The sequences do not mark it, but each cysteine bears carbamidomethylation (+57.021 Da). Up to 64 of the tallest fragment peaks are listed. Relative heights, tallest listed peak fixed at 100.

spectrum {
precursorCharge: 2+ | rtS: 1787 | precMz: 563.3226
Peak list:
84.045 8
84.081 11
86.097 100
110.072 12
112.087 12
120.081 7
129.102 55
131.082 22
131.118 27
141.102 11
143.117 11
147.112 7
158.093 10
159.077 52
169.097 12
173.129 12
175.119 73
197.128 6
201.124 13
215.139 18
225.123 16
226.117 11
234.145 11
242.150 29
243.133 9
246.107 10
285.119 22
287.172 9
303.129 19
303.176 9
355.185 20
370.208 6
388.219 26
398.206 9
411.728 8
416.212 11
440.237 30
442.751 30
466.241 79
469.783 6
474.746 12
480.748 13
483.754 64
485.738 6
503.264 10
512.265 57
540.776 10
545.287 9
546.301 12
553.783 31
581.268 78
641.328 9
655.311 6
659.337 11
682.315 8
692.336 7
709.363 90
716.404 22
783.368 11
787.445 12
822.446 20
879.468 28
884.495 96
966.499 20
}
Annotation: 175.119 (y1) | 303.176 (y2) | 546.301 (y5) | 716.404 (y7) | 787.445 (y8) | 884.495 (y9) | 442.751 (y9^2) | 242.150 (b2) | 158.093 (y1-NH3) | 225.123 (b2-NH3) | 226.117 (internal PAG) | 84.045 (Q-NH3 immonium) | 86.097 (L/I immonium) | 112.087 (R-NH3 immonium)
Peptide matches:
- IQPAGLSVGQR [99%]
Mods: none
Theoretical neutral mass: 1124.6302 Da
Backbone bonds with an ion: 6 of 10
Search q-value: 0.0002
Protein: PNPLA domain-containing protein (FRAAL0064, Q0RUJ2)
Organism: Frankia alni
Precursor neutral mass: 1124.631 Da

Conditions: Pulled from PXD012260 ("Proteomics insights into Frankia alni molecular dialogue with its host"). Biological source: Frankia alni ACN14a. Experimental condition: strain: ACN14a. The protease here was trypsin. Spectra from Q Exactive.